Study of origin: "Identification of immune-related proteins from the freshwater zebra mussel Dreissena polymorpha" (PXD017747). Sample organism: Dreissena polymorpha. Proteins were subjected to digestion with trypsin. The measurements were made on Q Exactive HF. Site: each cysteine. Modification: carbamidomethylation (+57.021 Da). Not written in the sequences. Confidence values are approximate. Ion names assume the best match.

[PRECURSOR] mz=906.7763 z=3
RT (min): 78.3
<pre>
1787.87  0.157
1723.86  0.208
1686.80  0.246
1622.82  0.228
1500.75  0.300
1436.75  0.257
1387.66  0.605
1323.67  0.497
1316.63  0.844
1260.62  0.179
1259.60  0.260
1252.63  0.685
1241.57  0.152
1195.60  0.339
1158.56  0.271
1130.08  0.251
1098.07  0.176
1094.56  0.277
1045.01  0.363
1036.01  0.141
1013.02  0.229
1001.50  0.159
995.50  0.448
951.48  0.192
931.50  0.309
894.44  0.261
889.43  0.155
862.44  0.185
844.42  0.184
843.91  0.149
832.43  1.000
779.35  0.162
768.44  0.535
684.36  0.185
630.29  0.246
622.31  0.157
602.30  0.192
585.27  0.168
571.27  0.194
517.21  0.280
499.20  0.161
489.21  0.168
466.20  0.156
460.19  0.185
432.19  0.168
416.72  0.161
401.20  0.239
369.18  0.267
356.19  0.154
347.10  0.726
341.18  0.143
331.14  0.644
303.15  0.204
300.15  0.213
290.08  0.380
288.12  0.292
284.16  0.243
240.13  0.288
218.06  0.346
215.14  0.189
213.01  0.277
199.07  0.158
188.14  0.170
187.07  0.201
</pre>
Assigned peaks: 466.20 y4; 832.43 y7 +PLR; 416.72 y7 2+; 995.50 y8 +Y; 1158.56 y9 +Y; 1259.60 y10 +T; 1316.63 y11 +G; 1387.66 y12 +A; 1500.75 y13 +L; 1686.80 y15 +GE; 843.91 y15 2+; 1787.87 y16 +T; 894.44 y16 2+; 1001.50 y18 2+ +TL; 1045.01 y19 2+ +S; 1130.08 y21 2+ +GL; 331.14 b3 +LGC; 460.19 b4 +E; 517.21 b5 +G; 630.29 b6 +L; 768.44 y7-CH4SO; 931.50 y8-CH4SO; 1094.56 y9-CH4SO; 571.27 y9-NH3 2+; 1252.63 y11-CH4SO; 1323.67 y12-CH4SO; 1436.75 y13-CH4SO; 1622.82 y15-CH4SO; 1723.86 y16-CH4SO; 862.44 y16-CH4SO 2+; 1013.02 y19-CH4SO 2+; 1036.01 y19-H2O 2+; 1098.07 y21-CH4SO 2+; 499.20 b5-H2O; 303.15 a3; 432.19 a4; 489.21 a5; 602.30 a6; 187.07 internal-EG; 215.14 internal-TL; 218.06 internal-GC; 288.12 internal-TGE; 290.08 internal-CE; 300.15 internal-EGL; 347.10 internal-GCE; 401.20 internal-LTGE; 844.42 y15 2+ 13C
Candidates, best first:
1. LGCEGLSTLTGELAGTYYPLRGM(ox)DK | 99%
Formula: C117H188N30O40S2 | Calculated monoisotopic mass: 2717.3041 Da | Precursor error: +1.1 ppm | Matched intensity: 81% | Cleavages seen: 15 of 24 | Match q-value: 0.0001 | Neutral mass: 2717.307 Da